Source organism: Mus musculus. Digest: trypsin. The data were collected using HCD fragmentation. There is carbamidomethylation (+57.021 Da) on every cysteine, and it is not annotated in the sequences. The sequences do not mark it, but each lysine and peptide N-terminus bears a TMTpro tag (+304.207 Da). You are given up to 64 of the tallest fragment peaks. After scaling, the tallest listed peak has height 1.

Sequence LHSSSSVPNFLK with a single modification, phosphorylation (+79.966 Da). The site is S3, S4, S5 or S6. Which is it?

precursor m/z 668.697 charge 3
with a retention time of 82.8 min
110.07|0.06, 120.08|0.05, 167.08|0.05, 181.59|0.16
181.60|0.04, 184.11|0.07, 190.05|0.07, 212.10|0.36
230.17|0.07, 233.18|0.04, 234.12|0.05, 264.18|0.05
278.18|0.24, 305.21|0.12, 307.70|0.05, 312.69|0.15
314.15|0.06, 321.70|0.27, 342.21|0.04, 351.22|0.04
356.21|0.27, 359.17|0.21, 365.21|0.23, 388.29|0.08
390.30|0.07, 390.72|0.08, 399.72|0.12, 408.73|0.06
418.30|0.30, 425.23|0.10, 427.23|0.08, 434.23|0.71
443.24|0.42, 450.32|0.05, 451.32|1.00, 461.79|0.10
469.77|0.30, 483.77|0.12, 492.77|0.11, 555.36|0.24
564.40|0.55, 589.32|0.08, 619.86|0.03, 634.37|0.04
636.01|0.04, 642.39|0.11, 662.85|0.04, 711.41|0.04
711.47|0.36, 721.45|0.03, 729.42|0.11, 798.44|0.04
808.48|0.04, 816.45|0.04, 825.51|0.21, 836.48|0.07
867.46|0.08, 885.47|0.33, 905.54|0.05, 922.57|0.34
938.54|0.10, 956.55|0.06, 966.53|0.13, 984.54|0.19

It is S6, and not S5, that fits b5 2+ at 408.73 and b5 at 816.45. Ion evidence (b4 2+ at 365.21, b5 2+ at 408.73 and b4 at 729.42) fits S6, not S4. b3 2+ at 321.70, b4 2+ at 365.21 and b4 at 729.42: consistent with S6, not with S3. The modification is placed on S6, which gives LHSSSS[+79.9663]VPNFLK.

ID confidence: 0.95
Close rivals: LHSSS[+79.9663]SVPNFLK [0.05]
Identified fragments, taking the likeliest candidate:
- 110.07: Imm-H
- 120.08: Imm-F
- 184.11: internal-PN-CO
- 212.10: internal-PN
- 278.18: b2 2+
- 305.21: intact tag
- 312.69: b3-H2O 2+
- 321.70: b3 2+
- 356.21: b4-H2O 2+
- 359.17: internal-PNF
- 365.21: b4 2+
- 390.30: a1
- 399.72: b5-H2O 2+
- 408.73: b5 2+
- 418.30: b1
- 443.24: b6-H3PO4 2+
- 451.32: y1
- 461.79: y5 2+
- 492.77: b7-H3PO4 2+
- 555.36: b2
- 564.40: y2
- 642.39: b3
- 711.41: b4-H2O
- 711.47: y3
- 729.42: b4
- 798.44: b5-H2O
- 808.48: y4-NH3
- 816.45: b5
- 825.51: y4
- 885.47: b6-H3PO4
- 905.54: y5-NH3
- 922.57: y5
- 984.54: b7-H3PO4